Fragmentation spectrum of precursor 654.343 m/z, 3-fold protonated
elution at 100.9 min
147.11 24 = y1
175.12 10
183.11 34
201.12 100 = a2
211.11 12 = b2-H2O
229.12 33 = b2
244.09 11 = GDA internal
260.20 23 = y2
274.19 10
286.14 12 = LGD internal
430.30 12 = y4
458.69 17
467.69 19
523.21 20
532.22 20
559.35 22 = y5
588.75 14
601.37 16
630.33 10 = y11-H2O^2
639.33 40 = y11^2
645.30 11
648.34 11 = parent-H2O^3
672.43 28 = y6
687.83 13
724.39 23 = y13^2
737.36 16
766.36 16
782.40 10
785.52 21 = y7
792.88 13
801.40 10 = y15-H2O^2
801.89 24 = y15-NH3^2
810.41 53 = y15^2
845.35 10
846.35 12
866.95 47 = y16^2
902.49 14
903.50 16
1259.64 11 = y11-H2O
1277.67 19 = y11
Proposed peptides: {"EVLGDAVPDEILIEAVLK with a calcium ion in place of two protons (+37.947 Da); the site is not settled": 0.90}
From protein: HBS1-like protein (HBS1L, Q9Y450)
Residues: 90-107

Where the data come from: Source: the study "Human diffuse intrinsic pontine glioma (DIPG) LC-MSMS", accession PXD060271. Biological source: Homo sapiens. The protease used was trypsin. Acquisition details: instrument Q Exactive HF, fragmentation HCD.